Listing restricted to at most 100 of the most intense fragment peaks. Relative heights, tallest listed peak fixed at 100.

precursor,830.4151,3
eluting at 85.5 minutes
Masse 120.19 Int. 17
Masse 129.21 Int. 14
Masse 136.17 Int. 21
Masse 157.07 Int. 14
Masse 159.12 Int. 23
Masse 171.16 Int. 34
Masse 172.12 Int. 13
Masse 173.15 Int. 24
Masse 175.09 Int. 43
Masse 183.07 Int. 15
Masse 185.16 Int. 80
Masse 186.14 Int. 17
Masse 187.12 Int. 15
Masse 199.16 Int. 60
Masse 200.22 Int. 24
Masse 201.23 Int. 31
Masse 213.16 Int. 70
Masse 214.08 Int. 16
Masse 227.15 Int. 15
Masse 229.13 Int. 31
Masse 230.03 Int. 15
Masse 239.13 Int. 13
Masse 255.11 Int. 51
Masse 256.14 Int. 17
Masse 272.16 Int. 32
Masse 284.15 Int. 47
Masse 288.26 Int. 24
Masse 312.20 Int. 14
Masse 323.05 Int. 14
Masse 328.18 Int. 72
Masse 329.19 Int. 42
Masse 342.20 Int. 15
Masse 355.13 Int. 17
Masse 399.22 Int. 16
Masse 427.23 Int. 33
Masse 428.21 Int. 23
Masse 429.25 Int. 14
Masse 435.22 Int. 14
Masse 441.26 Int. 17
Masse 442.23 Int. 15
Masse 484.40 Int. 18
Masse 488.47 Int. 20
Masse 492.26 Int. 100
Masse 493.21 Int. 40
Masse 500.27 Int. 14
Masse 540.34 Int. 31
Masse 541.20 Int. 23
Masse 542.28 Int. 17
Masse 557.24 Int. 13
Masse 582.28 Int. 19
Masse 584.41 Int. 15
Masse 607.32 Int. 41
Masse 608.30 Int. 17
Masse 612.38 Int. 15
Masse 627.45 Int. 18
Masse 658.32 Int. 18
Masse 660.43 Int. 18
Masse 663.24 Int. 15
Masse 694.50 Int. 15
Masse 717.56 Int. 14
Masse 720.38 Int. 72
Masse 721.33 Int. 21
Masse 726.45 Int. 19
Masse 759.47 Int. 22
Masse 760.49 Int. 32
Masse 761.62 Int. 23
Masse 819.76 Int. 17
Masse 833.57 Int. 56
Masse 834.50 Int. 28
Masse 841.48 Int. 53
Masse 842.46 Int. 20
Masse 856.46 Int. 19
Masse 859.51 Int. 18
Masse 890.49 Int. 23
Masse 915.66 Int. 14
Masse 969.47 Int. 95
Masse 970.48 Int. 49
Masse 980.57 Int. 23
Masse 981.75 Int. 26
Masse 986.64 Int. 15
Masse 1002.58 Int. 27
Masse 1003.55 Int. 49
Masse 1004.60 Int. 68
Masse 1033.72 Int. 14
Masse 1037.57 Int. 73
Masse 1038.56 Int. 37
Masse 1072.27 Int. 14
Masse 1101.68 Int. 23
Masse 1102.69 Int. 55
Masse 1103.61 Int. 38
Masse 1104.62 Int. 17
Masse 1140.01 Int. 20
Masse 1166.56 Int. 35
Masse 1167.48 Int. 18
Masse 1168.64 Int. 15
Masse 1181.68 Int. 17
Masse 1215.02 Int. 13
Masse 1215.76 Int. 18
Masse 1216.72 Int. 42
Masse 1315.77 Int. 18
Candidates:
* LVEDRIDQPDAAEGFILDGYPR [0.99]
Modifications: none
Chemical formula: C110H169N29O37
Calculated mass: 2488.2234 Da
Precursor mass error: +0.0 ppm
Share of listed intensity explained: 40%
Protein match: Adenylate kinase (adk, A0QSH8)
Position in protein: 67-88
Peak assignments:
120.19,imm. F
136.17,imm. Y
157.07,y1-H2O
175.09,y1
185.16,a2
213.16,b2
272.16,y2
342.20,b3
435.22,y3
492.26,y4
493.21,y4 M+1
607.32,y5
608.30,y5 M+1
720.38,y6
721.33,y6 M+1
726.45,b6
833.57,y7
834.50,y7 M+1
841.48,b7
842.46,b7 M+1
969.47,b8
970.48,b8 M+1
980.57,y8
1037.57,y9
1038.56,y9 M+1
1166.56,y10
1167.48,y10 M+1
1181.68,b10

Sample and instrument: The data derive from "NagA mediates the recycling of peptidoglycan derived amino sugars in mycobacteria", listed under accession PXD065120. This sample is of Mycolicibacterium smegmatis origin. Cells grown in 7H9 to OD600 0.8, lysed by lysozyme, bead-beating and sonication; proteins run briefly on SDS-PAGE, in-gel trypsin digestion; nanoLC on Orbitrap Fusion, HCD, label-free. Sample details: material: whole cells; medium: Middlebrook 7H9; time: mid-exponential phase (OD600 0.8); genotype: wild type. Digestion of the proteins employed trypsin. The mass spectrometer was Orbitrap Fusion. Fragment masses are of low resolution, good to about 0.5 m/z.